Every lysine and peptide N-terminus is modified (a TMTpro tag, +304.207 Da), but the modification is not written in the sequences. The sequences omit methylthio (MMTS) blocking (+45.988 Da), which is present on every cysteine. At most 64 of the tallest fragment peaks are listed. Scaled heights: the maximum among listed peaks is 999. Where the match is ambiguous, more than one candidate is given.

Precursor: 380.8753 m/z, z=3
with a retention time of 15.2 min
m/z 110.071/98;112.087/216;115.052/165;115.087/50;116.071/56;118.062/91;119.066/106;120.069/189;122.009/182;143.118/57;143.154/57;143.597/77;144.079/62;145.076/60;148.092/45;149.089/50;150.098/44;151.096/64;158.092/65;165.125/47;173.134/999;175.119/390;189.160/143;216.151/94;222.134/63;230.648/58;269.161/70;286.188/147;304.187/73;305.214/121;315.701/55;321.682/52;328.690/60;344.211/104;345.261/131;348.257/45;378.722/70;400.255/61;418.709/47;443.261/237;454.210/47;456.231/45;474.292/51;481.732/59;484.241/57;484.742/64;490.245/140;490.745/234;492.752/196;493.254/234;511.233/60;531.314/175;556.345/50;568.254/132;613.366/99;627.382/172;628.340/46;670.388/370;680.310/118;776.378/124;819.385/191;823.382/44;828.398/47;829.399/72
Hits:
  CGAVVSVR (0.90)
Formula: C41[13C]7H86N12[15N]2O13S2
Calculated mass: 1139.6116 Da
Mass error: -6.6 ppm
Matched intensity: 25%
Bond coverage: 4 of 7
Precursor neutral mass: 1139.604 Da
Order not shown by the fragments: A3-V4, V5-V7
Fragment matches:
m/z 110.071/98 ?;112.087/216 imm(R-NH3);115.052/165 ?;115.087/50 ?;116.071/56 ?;118.062/91 ?;119.066/106 ?;120.069/189 ?;122.009/182 ?;143.118/57 ?;143.154/57 ?;143.597/77 ?;144.079/62 ?;145.076/60 ?;148.092/45 ?;149.089/50 ?;150.098/44 ?;151.096/64 ?;158.092/65 y1-NH3;165.125/47 ?;173.134/999 ?;175.119/390 y1;189.160/143 ?;216.151/94 ?;222.134/63 y4-NH3^2;230.648/58 y4^2;269.161/70 ?;286.188/147 ?;304.187/73 ?;305.214/121 intact tag;315.701/55 y6^2;321.682/52 ?;328.690/60 ?;344.211/104 y7^2;345.261/131 ?;348.257/45 ?;378.722/70 ?;400.255/61 ?;418.709/47 ?;443.261/237 y4-NH3;454.210/47 b1;456.231/45 ?;474.292/51 ?;481.732/59 ?;484.241/57 ?;484.742/64 ?;490.245/140 ?;490.745/234 ?;492.752/196 ?;493.254/234 ?;511.233/60 b2;531.314/175 ?;556.345/50 ?;568.254/132 ?;613.366/99 y6-NH3;627.382/172 ?;628.340/46 ?;670.388/370 y7-NH3;680.310/118 ?;776.378/124 ?;819.385/191 ?;823.382/44 ?;828.398/47 ?;829.399/72 ?

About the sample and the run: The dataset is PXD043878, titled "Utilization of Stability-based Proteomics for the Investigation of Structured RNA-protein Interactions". Sample source (organism): Homo sapiens. LNCaP nuclear lysates treated with RNA ligands; SPROX, TPP or triple helix pulldown; iFASP digestion, TMT 16-plex labelling, offline C18 cleanup; LC-MS/MS on Orbitrap Exploris 480. Conditions of this sample: strain: LNCaP; material: nuclear lysate. Digestion enzyme: trypsin. Instrument: Orbitrap Exploris 480, HCD.